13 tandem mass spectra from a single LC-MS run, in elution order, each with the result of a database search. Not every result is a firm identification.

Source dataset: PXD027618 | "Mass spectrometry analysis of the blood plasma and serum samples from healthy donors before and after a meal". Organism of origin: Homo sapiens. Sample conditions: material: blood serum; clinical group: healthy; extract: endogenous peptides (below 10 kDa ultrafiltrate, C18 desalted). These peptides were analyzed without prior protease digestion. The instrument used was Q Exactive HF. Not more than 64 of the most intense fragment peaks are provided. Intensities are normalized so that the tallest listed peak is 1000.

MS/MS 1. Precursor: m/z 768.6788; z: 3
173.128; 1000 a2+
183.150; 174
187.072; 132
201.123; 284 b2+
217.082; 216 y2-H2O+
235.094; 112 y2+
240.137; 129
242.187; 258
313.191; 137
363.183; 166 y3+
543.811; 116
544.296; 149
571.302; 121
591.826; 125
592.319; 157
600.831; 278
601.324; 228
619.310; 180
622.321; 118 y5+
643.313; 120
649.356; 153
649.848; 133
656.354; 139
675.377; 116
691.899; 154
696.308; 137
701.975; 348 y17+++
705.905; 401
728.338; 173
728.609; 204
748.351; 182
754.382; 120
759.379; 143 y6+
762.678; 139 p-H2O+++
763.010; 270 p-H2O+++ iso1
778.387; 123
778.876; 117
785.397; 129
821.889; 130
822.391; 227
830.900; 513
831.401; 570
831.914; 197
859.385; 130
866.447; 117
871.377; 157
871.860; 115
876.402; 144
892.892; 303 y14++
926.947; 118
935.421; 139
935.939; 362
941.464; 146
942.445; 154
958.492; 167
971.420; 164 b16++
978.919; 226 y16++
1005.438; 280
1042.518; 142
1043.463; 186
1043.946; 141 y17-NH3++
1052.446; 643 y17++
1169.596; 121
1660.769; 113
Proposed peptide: SIFGDHRDEEEETHMKKSE
Probability: 0.90
Not ruled out: n/a
Modifications: none | Calculated monoisotopic mass: 2303.0124 Da | Bonds covered: 7 of 18 | Species: Homo sapiens | Order not shown by the fragments: S1-I2, G4-D5, H6-T13, M15-K16, S18-E19

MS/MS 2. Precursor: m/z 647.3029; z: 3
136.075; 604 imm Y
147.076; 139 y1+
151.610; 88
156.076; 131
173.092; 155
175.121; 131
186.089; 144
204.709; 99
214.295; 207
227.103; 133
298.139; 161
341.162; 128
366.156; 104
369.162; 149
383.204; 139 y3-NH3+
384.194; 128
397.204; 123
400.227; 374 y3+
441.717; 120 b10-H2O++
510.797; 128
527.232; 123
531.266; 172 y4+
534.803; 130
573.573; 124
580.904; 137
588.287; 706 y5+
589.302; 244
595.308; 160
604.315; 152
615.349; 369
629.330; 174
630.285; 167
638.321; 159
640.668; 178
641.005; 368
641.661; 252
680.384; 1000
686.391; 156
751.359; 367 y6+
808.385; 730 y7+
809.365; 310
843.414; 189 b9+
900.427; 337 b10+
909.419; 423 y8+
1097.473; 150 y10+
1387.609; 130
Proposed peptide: GTNRGASQAGMTGYGMPRQ
Probability: 0.99
Not ruled out: n/a
Modifications: none | Calculated monoisotopic mass: 1938.8789 Da | Bonds covered: 9 of 18 | Species: Homo sapiens | Order not shown by the fragments: G1-A9, P17-R18

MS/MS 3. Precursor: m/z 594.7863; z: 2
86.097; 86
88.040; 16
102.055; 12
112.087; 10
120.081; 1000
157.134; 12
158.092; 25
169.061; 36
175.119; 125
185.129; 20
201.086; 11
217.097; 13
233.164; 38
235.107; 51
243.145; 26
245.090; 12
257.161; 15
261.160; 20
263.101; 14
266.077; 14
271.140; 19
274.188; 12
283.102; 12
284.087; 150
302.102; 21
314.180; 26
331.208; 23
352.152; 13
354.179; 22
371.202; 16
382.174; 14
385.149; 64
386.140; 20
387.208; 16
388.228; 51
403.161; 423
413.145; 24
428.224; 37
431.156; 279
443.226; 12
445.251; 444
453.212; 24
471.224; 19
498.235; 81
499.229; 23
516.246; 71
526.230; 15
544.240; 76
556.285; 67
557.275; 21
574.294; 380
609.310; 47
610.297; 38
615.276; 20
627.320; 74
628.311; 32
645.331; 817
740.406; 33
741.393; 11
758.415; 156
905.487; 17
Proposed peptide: unknown

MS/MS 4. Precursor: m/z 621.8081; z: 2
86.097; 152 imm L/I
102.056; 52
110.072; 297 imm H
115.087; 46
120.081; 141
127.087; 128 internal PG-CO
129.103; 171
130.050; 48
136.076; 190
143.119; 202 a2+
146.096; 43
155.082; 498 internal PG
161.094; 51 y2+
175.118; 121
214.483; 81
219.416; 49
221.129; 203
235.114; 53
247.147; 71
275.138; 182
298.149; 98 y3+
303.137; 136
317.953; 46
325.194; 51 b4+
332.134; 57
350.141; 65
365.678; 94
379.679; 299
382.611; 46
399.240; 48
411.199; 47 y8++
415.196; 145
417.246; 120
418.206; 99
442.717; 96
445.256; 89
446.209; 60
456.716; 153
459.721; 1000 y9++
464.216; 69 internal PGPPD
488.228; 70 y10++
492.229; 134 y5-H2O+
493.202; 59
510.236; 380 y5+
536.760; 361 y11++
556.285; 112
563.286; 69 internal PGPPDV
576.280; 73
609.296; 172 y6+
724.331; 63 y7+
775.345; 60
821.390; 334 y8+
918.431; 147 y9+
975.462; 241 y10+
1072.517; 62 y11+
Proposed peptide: GLPGPPDVPDHAA
Probability: 0.99
Not ruled out: n/a
Modifications: none | Calculated monoisotopic mass: 1241.6041 Da | Bonds covered: 9 of 12 | Species: Homo sapiens | Order not shown by the fragments: G1-L2, P9-D10

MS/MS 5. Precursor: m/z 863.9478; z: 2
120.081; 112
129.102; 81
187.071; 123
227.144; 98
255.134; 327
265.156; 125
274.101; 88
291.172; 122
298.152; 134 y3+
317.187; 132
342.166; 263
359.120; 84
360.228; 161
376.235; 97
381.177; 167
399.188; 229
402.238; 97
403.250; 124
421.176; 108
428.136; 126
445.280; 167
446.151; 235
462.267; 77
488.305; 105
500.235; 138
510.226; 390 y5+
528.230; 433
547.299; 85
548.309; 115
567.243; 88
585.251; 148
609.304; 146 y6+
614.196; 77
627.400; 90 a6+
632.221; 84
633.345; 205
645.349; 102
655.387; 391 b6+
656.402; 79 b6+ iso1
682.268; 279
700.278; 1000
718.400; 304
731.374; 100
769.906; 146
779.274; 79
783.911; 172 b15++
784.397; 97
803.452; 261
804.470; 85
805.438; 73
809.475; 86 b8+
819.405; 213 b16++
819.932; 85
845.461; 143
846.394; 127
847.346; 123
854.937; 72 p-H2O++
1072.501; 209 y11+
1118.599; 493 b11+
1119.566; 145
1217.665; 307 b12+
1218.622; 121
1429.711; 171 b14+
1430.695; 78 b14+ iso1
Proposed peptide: SRQLGLPGPPDVPDHAA
Probability: 0.90
Not ruled out: n/a
Modifications: none | Calculated monoisotopic mass: 1725.8798 Da | Bonds covered: 7 of 16 | Species: Homo sapiens | Order not shown by the fragments: S1-L6, P7-G8, P9-D11, P13-D14

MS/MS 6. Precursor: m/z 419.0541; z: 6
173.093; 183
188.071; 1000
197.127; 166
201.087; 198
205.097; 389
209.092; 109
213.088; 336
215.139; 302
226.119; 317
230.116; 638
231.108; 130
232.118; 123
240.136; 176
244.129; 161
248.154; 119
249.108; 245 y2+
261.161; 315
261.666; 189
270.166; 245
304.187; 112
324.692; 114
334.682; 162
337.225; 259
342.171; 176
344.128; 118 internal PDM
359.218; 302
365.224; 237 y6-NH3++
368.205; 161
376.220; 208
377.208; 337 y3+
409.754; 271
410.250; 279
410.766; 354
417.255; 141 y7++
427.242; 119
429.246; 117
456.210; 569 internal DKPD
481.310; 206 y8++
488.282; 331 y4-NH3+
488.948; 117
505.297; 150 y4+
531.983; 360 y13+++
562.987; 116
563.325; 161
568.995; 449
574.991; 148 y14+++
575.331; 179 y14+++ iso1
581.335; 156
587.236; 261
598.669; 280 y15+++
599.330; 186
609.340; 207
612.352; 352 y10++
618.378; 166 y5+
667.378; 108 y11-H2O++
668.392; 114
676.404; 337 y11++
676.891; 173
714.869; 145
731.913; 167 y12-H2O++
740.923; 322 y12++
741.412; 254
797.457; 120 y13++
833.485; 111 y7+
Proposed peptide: (ac)-SDKPDMAEIEKFDKSKLKKTE
Probability: 0.98
Not ruled out: n/a
Modifications: acetylation on the N-terminus | Calculated monoisotopic mass: 2508.2782 Da | Bonds covered: 12 of 20 | Species: Homo sapiens | Order not shown by the fragments: S1-M6, F12-D13, S15-K16, T20-E21

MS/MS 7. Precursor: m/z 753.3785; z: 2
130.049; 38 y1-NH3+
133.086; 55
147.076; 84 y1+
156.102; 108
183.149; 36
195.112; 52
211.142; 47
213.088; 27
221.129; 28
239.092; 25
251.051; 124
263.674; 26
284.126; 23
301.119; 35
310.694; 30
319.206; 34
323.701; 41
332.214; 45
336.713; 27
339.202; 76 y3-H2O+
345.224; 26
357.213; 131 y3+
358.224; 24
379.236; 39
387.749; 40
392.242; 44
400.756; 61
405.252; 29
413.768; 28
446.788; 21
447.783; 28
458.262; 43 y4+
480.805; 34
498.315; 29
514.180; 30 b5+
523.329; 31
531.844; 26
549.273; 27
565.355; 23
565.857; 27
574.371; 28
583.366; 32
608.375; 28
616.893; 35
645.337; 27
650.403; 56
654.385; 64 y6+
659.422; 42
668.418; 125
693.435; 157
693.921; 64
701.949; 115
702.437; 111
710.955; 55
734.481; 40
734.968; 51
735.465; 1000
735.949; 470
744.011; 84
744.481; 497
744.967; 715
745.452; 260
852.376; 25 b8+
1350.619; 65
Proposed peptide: DDPDAPLQPVTPLQ
Probability: 0.90
Not ruled out: n/a
Modifications: none | Calculated monoisotopic mass: 1504.7409 Da | Bonds covered: 5 of 13 | Order not shown by the fragments: D1-A5, P6-Q8, P9-V10, P12-L13

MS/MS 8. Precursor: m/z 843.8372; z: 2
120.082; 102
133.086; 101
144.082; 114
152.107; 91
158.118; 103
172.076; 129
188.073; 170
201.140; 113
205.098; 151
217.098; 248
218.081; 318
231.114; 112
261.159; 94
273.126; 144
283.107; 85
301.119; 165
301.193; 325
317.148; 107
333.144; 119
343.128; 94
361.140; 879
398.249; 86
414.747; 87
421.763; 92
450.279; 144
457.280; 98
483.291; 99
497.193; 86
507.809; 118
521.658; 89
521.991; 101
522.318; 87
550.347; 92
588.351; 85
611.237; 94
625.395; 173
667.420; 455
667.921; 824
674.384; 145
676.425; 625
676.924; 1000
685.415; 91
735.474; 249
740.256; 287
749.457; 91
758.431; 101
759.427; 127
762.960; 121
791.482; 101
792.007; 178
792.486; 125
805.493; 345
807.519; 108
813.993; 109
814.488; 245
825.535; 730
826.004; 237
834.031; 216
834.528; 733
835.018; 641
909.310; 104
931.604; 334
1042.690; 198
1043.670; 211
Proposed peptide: unidentified

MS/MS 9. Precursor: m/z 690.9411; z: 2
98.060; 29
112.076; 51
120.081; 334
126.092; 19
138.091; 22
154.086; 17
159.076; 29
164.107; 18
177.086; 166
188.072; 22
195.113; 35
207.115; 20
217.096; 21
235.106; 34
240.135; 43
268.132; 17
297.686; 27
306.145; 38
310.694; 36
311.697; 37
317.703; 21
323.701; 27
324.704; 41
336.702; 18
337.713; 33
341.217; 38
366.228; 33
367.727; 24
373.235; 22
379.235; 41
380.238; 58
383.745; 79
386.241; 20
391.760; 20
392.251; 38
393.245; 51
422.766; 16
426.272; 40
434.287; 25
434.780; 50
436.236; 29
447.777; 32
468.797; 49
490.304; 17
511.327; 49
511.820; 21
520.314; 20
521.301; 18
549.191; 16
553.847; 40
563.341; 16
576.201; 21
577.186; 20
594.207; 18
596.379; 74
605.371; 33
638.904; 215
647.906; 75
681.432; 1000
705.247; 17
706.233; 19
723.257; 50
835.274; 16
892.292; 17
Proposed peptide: unassigned

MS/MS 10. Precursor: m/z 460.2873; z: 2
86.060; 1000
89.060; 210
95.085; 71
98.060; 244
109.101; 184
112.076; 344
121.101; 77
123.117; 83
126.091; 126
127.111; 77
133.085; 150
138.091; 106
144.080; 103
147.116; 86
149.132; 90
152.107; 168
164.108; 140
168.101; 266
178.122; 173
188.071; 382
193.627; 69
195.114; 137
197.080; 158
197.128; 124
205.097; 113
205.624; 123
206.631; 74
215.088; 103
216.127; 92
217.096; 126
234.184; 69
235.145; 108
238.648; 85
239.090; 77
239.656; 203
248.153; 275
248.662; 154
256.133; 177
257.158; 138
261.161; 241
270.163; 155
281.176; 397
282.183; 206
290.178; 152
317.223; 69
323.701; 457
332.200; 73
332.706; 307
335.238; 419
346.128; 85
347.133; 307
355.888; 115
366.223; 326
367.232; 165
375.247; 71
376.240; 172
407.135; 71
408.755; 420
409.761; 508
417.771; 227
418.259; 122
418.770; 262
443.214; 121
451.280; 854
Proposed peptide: no confident match

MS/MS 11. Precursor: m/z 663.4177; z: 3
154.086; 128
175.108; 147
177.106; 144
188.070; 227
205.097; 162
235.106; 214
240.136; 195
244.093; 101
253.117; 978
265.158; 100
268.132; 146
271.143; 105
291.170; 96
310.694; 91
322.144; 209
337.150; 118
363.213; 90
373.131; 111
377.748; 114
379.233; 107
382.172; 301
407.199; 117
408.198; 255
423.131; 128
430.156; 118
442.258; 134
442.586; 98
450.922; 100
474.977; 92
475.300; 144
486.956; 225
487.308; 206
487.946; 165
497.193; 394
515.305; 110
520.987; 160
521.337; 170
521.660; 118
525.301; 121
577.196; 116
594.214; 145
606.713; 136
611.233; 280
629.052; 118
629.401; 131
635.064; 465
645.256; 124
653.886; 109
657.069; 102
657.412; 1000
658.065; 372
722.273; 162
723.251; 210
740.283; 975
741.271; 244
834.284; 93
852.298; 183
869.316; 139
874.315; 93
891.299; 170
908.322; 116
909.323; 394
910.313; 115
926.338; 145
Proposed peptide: none found

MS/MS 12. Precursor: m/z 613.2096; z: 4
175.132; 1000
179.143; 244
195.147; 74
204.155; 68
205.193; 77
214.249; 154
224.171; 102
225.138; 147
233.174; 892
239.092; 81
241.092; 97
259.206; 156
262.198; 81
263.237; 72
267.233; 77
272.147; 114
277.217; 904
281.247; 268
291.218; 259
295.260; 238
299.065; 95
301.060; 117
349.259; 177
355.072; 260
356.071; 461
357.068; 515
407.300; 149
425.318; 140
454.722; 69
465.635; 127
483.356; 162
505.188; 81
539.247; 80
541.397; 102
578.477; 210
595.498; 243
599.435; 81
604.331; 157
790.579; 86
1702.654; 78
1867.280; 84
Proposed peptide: no confident match

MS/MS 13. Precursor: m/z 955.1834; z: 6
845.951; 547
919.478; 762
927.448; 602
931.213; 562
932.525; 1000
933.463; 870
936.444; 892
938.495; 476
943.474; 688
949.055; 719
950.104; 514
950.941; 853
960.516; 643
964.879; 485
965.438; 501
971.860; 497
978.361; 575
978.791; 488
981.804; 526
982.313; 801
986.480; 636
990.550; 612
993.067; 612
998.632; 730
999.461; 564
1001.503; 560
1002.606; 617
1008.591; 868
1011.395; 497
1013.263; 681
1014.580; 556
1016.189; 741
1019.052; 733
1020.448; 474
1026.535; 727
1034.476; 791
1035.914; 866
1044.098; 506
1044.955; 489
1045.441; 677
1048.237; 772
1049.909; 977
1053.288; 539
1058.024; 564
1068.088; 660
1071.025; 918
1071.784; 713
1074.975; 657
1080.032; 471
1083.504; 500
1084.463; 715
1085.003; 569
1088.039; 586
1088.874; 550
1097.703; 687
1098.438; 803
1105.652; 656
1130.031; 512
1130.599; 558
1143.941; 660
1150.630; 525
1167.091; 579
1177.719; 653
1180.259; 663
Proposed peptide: not identified